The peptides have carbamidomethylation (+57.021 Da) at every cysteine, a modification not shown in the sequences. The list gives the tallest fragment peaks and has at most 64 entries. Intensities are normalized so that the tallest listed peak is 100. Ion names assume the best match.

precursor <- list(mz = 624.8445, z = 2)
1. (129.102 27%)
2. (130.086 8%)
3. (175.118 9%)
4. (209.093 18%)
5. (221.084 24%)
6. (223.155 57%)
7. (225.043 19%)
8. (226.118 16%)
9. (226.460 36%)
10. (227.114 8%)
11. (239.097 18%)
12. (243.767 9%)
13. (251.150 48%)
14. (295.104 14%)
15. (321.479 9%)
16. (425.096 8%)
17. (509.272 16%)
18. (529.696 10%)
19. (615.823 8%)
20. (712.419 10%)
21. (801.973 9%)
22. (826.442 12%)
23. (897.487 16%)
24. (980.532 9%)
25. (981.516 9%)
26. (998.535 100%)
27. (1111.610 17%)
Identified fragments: 998.535 y9, 223.155 a2, 251.150 b2, 1111.610 y10, 897.487 y8, 981.516 y9-17, 175.118 y1, 980.532 y9-18
What it could be:
1) HITGQTLHVSR	0.99
Modifications: none; Formula: C53H89N19O16; Calculated monoisotopic mass: 1247.6735 Da; Share of listed intensity explained: 49%; Cleavages seen: 4 of 10; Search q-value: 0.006

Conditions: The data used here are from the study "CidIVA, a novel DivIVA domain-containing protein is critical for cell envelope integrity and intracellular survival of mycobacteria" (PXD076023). Sample conditions: organism: Mycobacterium smegmatis; material: cell lysate immunoprecipitate; treatment: anti-FLAG pull-down; time: 12 h growth. Protease for the digest: trypsin. Instrument and fragmentation method: orbitrap, HCD.